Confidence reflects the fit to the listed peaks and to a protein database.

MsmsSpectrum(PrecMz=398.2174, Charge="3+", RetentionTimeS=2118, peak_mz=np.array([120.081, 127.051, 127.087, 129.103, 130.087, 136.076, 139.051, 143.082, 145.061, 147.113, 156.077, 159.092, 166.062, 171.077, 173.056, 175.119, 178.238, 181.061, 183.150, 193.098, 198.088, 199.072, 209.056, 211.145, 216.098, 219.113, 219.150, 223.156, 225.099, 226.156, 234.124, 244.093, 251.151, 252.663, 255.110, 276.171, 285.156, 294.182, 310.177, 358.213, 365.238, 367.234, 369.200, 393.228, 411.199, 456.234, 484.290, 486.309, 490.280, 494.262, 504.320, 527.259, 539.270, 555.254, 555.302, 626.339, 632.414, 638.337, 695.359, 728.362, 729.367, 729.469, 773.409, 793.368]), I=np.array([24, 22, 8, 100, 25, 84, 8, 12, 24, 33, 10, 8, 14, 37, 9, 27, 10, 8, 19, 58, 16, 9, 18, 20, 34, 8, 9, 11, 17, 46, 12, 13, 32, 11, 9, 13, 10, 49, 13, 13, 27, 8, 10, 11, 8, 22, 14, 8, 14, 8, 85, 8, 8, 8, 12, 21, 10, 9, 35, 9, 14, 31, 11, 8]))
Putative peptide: (+57.02)-DAGYPKPIFK - medium, 80% or D(+57.02)AGYPKPIFK - very low, 5% or none of these - very low, 15%
Protein: Proteoglycan 4 (PRG4, Q92954) | Measured neutral mass: 1191.630 Da
Fragment matches (first sequence): 120.08: Imm-F, 129.10: y1-18, 130.09: y1-17, 136.08: Imm-Y, 145.06: a1, 147.11: y1, 173.06: b1, 216.10: a2, 244.09: b2, 252.66: y4^2+, 276.17: y2-18, 294.18: y2, 358.21: int(PIF), 365.24: y6^2+, 486.31: y4-18, 504.32: y4, 632.41: y5, 729.47: y6

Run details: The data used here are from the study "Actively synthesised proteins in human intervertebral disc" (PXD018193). The sample material stems from Homo sapiens. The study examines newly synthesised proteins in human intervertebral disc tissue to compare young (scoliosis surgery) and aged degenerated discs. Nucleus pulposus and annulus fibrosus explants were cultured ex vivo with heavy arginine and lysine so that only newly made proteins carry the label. The sample: material: nucleus pulposus; treatment: ex vivo explant culture with heavy arginine and lysine in hypoxia (1% oxygen); time: 7 days; medium: arginine- and lysine-free alpha-MEM with 10% dialysed FBS, Arg6 and Lys4. Protease used: trypsin. Spectra were acquired by HCD fragmentation; the instrument was Orbitrap Fusion Lumos.